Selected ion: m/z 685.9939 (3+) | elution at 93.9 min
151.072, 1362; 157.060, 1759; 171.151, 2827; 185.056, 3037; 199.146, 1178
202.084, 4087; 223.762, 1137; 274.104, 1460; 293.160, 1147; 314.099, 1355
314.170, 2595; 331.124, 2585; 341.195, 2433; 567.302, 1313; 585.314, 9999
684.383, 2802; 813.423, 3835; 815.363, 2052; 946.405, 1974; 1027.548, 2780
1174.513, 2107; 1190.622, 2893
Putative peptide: SNEYGDTVYTIEVPFHGK
Assignment confidence: 90%
Mods: none; Calculated monoisotopic mass: 2054.9585 Da; Share of listed intensity explained: 68%; From protein: StAR-related lipid transfer protein 3 (Stard3, Q61542); Location: 265-282; Taxon: Mus musculus
Peaks accounted for:
* 185.056 = b_2-NH3
* 202.084 = b_2
* 274.104 = internal-GDT
* 293.160 = y_5 2+
* 314.099 = b_3-NH3
* 331.124 = b_3
* 341.195 = y_3
* 585.314 = y_5
* 684.383 = y_6
* 813.423 = y_7
* 1027.548 = y_9
* 1190.622 = y_10
Probable co-eluting peptide: VVDLMAYM[Oxidation]ASKE/2 at m/z 686.83, with b_2 199.146, b_3 314.170, y_7 815.363, y_8 946.405, y_10 1174.513

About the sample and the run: Organism(s): Mus musculus. Proteolysis: trypsin. MS2 spectra: HCD, acquired on Orbitrap Exploris 480.